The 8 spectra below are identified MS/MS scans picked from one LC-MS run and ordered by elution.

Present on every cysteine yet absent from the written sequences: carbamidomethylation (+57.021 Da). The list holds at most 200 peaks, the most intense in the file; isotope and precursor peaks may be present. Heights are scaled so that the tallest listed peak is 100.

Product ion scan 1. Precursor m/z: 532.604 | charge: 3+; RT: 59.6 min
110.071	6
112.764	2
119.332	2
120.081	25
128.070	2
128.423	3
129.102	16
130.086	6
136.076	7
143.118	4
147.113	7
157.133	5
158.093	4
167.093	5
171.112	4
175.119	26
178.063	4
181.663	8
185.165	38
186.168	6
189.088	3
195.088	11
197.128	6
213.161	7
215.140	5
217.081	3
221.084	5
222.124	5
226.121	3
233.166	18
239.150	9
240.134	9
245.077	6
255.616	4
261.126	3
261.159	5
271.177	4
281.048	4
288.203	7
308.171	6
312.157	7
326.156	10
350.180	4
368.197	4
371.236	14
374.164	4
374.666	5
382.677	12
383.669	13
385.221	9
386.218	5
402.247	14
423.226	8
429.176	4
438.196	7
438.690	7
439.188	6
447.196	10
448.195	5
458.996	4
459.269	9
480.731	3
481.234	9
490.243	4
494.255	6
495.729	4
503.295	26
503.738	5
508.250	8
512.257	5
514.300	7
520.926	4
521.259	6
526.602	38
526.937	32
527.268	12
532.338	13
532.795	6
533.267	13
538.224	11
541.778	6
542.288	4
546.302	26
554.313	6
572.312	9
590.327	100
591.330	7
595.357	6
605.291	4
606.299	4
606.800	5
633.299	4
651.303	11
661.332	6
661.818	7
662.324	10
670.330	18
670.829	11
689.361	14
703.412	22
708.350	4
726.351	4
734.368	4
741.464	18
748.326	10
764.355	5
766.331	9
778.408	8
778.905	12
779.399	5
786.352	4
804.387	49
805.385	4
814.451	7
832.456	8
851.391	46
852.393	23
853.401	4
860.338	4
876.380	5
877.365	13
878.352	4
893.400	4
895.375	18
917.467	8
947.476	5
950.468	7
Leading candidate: QKQELDEISTNIR with a sodium ion in place of a proton (+21.982 Da) (unlocalised) (confidence 90%)
Fragment matches: y1 (175.119); y2 (288.203); y3 (402.247); y4 (503.295); y5 (590.327); y6 (703.412); y7 (832.456); y9²⁺ (541.778); y11²⁺ (670.330); y12²⁺ (734.368); b3 (385.221); b6 (764.355); b6²⁺ (382.677); b7 (893.400); b8²⁺ (503.738); y1-NH3 (158.093); y2-NH3 (271.177); y5-H2O (572.312); y7-H2O (814.451); y11-H2O²⁺ (661.332); y11-NH3²⁺ (661.818); b2-H2O (239.150); b2-NH3 (240.134); b2-H2O²⁺ (120.081); b3-NH3 (368.197); b6-NH3²⁺ (374.164); b7-NH3 (876.380); b7-H2O²⁺ (438.196); b7-NH3²⁺ (438.690); parent-H2O³⁺ (526.602); b7-NH3²⁺+i (439.188); parent-H2O³⁺+i (526.937); parent-H2O³⁺+2i (527.268); y5+i (591.330); y11-NH3²⁺+i (662.324); y11²⁺+i (670.829)

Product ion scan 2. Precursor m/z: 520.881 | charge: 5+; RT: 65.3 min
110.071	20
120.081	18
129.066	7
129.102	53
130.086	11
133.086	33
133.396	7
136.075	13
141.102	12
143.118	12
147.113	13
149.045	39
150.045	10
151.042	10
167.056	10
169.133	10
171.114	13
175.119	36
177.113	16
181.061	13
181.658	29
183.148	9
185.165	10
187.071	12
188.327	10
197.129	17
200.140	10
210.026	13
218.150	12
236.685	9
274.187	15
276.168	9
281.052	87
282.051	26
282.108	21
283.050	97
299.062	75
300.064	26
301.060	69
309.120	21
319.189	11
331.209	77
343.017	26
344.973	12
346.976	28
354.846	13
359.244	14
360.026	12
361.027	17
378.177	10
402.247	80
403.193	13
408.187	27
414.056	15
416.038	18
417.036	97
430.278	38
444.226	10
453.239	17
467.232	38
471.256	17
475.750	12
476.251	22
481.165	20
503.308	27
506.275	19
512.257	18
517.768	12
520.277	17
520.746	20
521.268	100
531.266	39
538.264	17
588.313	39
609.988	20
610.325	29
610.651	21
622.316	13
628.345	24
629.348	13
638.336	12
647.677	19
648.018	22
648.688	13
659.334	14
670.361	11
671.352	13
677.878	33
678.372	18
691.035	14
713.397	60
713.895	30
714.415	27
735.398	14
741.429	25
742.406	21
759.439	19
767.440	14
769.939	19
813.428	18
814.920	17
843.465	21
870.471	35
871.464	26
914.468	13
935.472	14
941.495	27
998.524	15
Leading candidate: AKHSGLSDHQIASLRPELAGEAGVR at M+1 (confidence 99%)
Calculated monoisotopic mass: 2598.3626 Da
Fragment matches: y1 (175.119); y2 (274.187); y3 (331.209); y4 (402.247); y6 (588.313); y10 (998.524); y13²⁺ (677.878); y14²⁺ (713.397); y15²⁺ (769.939); y24³⁺ (843.465); b2 (200.140); b9²⁺ (467.232); b10²⁺ (531.266); b17²⁺ (914.468); b17³⁺ (609.988); b18³⁺ (647.677); b19³⁺ (671.352); b3-H2O (319.189); Imm-H (110.071); b17³⁺+i (610.325); y14²⁺+i (713.895)

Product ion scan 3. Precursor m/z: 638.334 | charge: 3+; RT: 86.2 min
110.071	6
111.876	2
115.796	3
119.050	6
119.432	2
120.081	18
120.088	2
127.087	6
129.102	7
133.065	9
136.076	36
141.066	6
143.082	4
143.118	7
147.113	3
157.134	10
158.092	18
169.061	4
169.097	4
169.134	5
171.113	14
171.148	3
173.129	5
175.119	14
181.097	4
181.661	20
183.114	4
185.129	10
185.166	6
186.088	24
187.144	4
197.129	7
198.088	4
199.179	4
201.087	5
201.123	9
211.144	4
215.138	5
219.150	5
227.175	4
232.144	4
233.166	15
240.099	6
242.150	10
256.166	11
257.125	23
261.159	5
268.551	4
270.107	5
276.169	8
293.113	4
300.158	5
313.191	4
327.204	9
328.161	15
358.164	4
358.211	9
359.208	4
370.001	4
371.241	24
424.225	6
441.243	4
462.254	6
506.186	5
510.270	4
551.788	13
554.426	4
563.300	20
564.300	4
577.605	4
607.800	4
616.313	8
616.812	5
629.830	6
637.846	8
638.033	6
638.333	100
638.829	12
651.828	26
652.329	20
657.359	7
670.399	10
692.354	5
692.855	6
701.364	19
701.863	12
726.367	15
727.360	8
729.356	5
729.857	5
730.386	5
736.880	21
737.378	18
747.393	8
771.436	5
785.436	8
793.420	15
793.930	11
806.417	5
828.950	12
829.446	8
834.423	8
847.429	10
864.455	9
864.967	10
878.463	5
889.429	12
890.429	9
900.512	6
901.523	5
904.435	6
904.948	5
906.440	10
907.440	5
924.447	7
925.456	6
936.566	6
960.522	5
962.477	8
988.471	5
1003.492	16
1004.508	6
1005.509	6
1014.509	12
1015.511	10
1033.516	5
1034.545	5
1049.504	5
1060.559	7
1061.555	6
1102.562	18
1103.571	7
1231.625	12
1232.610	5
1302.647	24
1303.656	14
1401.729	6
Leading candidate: NAAALAVAEVW[Dioxidation]DNGKPVR (confidence 90%)
Calculated monoisotopic mass: 1911.9803 Da
Fragment matches: y1 (175.119); y3 (371.241); y6 (670.399); y7 (785.436); y8 (1003.492); y9 (1102.562); y9²⁺ (551.788); y10 (1231.625); y10²⁺ (616.313); y11 (1302.647); y11²⁺ (651.828); y12 (1401.729); y12²⁺ (701.364); y13²⁺ (736.880); y14²⁺ (793.420); y15²⁺ (828.950); y16²⁺ (864.455); b2 (186.088); b3 (257.125); b4 (328.161); b5 (441.243); y10-NH3²⁺ (607.800); y12-H2O²⁺ (692.354); y12-NH3²⁺ (692.855); b2-NH3 (169.061); b3-NH3 (240.099); b5-NH3 (424.225); a2 (158.092); parent³⁺ (638.333); int AVA (242.150); int AAL (256.166); int VAE (300.158); int AAAL (327.204); y10²⁺+i (616.812); y11²⁺+i (652.329); y12²⁺+i (701.863); y13²⁺+i (737.378); y15²⁺+i (829.446); y9+i (1103.571); y11+i (1303.656)

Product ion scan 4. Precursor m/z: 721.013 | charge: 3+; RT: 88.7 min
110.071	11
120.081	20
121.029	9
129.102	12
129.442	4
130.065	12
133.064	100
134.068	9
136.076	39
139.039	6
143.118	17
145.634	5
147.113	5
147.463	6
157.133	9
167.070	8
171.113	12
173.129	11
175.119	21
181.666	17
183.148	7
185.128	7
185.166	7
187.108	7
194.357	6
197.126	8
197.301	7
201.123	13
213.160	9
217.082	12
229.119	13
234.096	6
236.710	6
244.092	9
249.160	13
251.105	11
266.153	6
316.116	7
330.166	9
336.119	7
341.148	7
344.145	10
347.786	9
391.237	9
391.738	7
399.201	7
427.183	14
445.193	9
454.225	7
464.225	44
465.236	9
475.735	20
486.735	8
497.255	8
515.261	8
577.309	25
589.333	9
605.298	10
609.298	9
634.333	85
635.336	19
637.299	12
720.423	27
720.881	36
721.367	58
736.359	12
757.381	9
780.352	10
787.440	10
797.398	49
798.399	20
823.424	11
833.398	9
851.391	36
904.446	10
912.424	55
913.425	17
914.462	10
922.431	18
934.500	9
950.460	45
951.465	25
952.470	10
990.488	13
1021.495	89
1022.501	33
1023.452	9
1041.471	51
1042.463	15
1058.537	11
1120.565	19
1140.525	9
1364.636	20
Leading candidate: VAAEEHVDVAVEDYGLAW[Dioxidation]R (confidence 90%)
Calculated monoisotopic mass: 2160.0124 Da
Fragment matches: y1 (175.119); y3 (464.225); y4 (577.309); y5 (634.333); y6 (797.398); y6²⁺ (399.201); y7 (912.424); y8 (1041.471); y9 (1140.525); b2 (171.113); b6 (637.299); b7 (736.359); b8 (851.391); b9 (950.460); b9²⁺ (475.735); b10 (1021.495); b11 (1120.565); b13 (1364.636); y8-H2O (1023.452); a2 (143.118); a6 (609.298); int LA-CO (157.133); int LA (185.128); int VE-CO (201.123); int VE (229.119); int DYG (336.119); int VED (344.145); Imm-H (110.071); Imm-Y (136.076); y5+i (635.336); y6+i (798.399); y7+i (913.425); b9+i (951.465); b9+2i (952.470); b10+i (1022.501)

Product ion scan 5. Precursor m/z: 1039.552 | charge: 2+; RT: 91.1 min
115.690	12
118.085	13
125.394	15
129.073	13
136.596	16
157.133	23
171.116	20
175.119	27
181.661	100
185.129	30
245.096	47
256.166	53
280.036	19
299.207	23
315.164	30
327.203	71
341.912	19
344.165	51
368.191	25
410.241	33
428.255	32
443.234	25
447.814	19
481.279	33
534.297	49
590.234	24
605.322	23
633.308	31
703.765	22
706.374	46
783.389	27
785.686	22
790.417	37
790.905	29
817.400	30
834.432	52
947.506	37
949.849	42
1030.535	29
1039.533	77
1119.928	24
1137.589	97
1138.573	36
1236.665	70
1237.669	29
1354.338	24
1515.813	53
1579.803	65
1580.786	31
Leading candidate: ALAAATPM[Oxidation]VVW[Trp->Kynurenin]LQTASTQAK (confidence 85%) or another sequence or form (confidence 15%)
Calculated monoisotopic mass: 2077.0878 Da
Fragment matches: y5 (534.297); y6 (605.322); y7 (706.374); y8 (834.432); y9 (947.506); y10 (1137.589); y11 (1236.665); y14 (1579.803); y14²⁺ (790.417); b2 (185.129); b3 (256.166); b4 (327.203); y8-NH3 (817.400); y14-CH4SO (1515.813); b6-H2O (481.279); a2 (157.133); a4 (299.207); parent-H2O²⁺ (1030.535); int PM[Oxidation] (245.096); int PM[Oxidation]V (344.165); int PM[Oxidation]VV (443.234); int PM[Oxidation]VVW[Trp->Kynurenin] (633.308); y11+i (1237.669)

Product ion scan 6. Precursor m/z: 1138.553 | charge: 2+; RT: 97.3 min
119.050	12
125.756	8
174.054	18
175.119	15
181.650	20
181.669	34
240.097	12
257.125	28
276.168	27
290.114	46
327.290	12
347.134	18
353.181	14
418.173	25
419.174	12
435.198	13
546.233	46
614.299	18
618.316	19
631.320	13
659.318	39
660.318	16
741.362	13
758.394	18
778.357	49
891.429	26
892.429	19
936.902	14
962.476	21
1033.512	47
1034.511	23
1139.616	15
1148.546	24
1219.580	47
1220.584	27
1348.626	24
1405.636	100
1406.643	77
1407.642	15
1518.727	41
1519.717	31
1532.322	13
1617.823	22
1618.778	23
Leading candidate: AW[Dioxidation]QQIVLGEADAAICGGVETR (confidence 90%)
Calculated monoisotopic mass: 2275.0903 Da
Fragment matches: y1 (175.119); y2 (276.168); y6 (618.316); y7 (778.357); y8 (891.429); y9 (962.476); y10 (1033.512); y11 (1148.546); y12 (1219.580); y13 (1348.626); y14 (1405.636); y15 (1518.727); y16 (1617.823); b2 (290.114); b3 (418.173); b4 (546.233); b5 (659.318); b6 (758.394); b6-NH3 (741.362); a5 (631.320); int QQ (257.125); int W[Dioxidation]Q (347.134); b3+i (419.174); b5+i (660.318); y8+i (892.429); y10+i (1034.511); y12+i (1220.584); y14+i (1406.643); y14+2i (1407.642); y15+i (1519.717)

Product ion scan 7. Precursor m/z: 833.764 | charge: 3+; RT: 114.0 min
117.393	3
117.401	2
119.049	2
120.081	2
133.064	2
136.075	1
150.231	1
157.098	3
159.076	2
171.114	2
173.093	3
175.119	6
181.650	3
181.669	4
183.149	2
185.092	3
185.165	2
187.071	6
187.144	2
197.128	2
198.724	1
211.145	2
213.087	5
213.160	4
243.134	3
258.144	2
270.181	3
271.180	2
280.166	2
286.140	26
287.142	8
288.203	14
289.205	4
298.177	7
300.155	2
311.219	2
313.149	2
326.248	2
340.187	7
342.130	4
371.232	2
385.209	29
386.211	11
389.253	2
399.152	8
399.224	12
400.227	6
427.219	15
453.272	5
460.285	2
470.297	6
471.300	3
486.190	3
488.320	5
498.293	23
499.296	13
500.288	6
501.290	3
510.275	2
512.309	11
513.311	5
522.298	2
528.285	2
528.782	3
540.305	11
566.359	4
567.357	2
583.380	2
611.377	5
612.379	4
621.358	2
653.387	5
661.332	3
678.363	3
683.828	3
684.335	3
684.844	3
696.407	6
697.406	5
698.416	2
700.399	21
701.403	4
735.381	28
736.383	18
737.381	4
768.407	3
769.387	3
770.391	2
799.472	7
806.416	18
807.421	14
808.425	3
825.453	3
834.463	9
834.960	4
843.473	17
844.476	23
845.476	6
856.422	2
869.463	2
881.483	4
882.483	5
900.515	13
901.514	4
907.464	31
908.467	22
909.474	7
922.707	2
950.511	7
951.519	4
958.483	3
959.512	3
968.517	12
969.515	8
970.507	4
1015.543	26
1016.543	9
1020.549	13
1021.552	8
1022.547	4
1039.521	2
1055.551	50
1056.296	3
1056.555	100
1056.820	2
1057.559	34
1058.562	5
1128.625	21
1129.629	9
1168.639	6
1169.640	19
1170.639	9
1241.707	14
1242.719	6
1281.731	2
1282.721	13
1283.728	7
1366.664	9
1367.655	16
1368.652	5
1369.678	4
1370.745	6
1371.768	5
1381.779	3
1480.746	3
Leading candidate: LPEPLAM[Oxidation]LSPDEGLLTAGW[Dioxidation]ATLR (confidence 90%)
Calculated monoisotopic mass: 2498.2727 Da
Fragment matches: y1 (175.119); y2 (288.203); y3 (389.253); y4 (460.285); y5 (678.363); y6 (735.381); y7 (806.416); y8 (907.464); y9 (1020.549); b2 (211.145); b3 (340.187); b6 (621.358); b7 (768.407); b8 (881.483); b9 (968.517); b13 (1366.664); y2-NH3 (271.180); y5-NH3 (661.332); b9-H2O (950.511); a2 (183.149); int LSP-H2O (280.166); int LSP (298.177); int EGL (300.155); int PDE (342.130); int PDEG (399.152); y2+i (289.205); y6+i (736.383); y6+2i (737.381); y7+i (807.421); y7+2i (808.425); b8+i (882.483); y8+i (908.467); y8+2i (909.474); b9-H2O+i (951.519); b9+i (969.515); y9+i (1021.552); y9+2i (1022.547)

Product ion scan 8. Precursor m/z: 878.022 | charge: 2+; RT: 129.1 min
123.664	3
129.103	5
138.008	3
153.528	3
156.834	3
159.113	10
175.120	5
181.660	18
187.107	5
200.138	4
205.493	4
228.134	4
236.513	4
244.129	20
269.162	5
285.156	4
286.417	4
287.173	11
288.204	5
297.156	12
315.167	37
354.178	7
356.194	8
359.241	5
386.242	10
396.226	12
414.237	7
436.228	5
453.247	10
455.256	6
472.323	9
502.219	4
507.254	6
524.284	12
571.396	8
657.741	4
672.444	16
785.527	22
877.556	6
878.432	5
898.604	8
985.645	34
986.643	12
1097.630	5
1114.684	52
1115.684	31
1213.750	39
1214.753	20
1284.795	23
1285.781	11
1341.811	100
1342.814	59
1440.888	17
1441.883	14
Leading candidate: SVGAVGAVESILTVLALR (confidence 99%)
Calculated monoisotopic mass: 1754.0302 Da
Fragment matches: y1 (175.120); y2 (288.204); y3 (359.241); y4 (472.323); y5 (571.396); y6 (672.444); y7 (785.527); y8 (898.604); y9 (985.645); y10 (1114.684); y11 (1213.750); y12 (1284.795); y13 (1341.811); y14 (1440.888); b2 (187.107); b3 (244.129); b4 (315.167); b5 (414.237); b4-H2O (297.156); b5-H2O (396.226); b6-H2O (453.247); b7-H2O (524.284); a2 (159.113); a4 (287.173); a5 (386.242); int VGA (228.134); int GAVG (285.156); y9+i (986.643); y10+i (1115.684); y11+i (1214.753); y13+i (1342.814); y14+i (1441.883)

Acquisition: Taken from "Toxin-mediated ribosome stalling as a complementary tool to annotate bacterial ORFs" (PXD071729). Sample source (organism): Mycobacterium tuberculosis H37Rv. Digestion was done with trypsin. The spectra were recorded on Orbitrap Eclipse.